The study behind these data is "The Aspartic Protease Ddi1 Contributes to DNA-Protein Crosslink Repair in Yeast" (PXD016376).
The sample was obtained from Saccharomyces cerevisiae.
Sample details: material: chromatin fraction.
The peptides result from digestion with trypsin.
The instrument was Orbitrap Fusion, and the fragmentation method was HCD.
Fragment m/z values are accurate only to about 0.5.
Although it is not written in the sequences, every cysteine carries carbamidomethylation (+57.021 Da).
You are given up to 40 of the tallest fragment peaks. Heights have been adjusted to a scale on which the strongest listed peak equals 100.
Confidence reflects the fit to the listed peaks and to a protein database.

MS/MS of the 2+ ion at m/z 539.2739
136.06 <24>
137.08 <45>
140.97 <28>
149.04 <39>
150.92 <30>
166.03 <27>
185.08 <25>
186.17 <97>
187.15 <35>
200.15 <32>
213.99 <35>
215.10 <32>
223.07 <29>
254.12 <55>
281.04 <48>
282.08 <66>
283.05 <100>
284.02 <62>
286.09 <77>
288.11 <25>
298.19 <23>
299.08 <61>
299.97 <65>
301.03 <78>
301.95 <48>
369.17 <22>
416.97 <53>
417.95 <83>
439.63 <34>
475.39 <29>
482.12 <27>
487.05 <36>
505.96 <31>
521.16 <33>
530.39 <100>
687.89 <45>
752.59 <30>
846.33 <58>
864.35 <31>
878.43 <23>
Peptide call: none found
Observed mass: 1076.533 Da